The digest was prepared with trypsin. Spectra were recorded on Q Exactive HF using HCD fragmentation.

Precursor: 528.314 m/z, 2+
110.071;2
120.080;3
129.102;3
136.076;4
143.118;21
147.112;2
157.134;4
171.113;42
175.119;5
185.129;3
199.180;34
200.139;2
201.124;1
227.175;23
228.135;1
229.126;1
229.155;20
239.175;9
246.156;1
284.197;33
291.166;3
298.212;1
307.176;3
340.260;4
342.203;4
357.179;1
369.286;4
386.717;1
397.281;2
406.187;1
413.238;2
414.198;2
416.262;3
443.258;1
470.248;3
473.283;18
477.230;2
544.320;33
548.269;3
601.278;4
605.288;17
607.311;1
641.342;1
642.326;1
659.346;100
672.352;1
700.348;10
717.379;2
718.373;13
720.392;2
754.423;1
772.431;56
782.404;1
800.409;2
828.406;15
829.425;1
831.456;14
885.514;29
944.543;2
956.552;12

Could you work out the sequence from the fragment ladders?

The precursor ion at m/z 528.314 carries charge 2+, so its neutral mass is 1054.613 Da.

Start at 19.018 (water plus a proton) and follow the y series from the C-terminus:
y1 175.119: +156.101 = R
y2 246.156: +71.037 = A
y4 416.262: +170.106 = a gap that could be A + V, or G + L/I
y5 473.283: +57.021 = G
y6 544.320: +71.037 = A
y7 659.346: +115.026 = D
y8 772.431: +113.085 = L/I
y9 885.514: +113.083 = L/I
y10 956.552: +71.038 = A
MH+ - last y ion: 99.07 = V

b ladder as read from the N-terminus, with a proton (1.007) as the base:
b2 171.113: +170.106 = a gap that could be A + V, or G + L/I
b3 284.197: +113.084 = L/I
b4 397.281: +113.084 = L/I

Result: VALLDAG<gap 170.106>AR, incomplete where a mass is shown. L = Leu or Ile.

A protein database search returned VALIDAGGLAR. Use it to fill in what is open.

GL weighs 170.106, for the gap of 170.106.
Total: 1054.613 Da calculated, 1054.613 Da from the precursor.

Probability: 99%
Marked peaks:
175.12  y(1)
246.16  y(2)
416.26  y(4)
473.28  y(5)
544.32  y(6)
659.35  y(7)
772.43  y(8)
386.72  y(8)^2
885.51  y(9)
443.26  y(9)^2
956.55  y(10)
171.11  b(2)
284.20  b(3)
397.28  b(4)
641.34  y(7)-18
642.33  y(7)-17
754.42  y(8)-18
143.12  a(2)
369.29  a(4)
157.13  int. AL-28
185.13  int. AL
199.18  int. LI-28
227.18  int. LI
228.14  int. GGL
298.21  int. ALI
342.20  int. LID
357.18  int. IDAG
413.24  int. ALID